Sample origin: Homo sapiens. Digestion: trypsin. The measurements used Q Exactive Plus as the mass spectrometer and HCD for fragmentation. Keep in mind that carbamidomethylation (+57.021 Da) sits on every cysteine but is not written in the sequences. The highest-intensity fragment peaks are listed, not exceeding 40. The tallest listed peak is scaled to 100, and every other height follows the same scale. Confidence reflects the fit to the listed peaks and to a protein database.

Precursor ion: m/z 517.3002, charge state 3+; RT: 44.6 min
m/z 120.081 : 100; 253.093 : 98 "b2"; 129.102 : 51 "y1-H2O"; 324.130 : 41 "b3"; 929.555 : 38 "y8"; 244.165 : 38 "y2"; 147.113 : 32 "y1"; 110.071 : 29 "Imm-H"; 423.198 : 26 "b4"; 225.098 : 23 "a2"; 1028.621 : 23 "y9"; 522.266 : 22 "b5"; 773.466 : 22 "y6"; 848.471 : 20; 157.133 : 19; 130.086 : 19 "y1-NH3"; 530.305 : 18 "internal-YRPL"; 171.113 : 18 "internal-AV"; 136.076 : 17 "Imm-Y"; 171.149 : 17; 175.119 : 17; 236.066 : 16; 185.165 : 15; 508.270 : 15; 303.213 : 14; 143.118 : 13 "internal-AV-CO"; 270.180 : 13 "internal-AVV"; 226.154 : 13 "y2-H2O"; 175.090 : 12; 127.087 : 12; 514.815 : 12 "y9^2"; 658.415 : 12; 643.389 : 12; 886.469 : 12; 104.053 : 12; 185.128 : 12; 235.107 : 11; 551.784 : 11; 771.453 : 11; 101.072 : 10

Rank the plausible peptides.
{"DHAVVVGVYRPLPK": "99%"}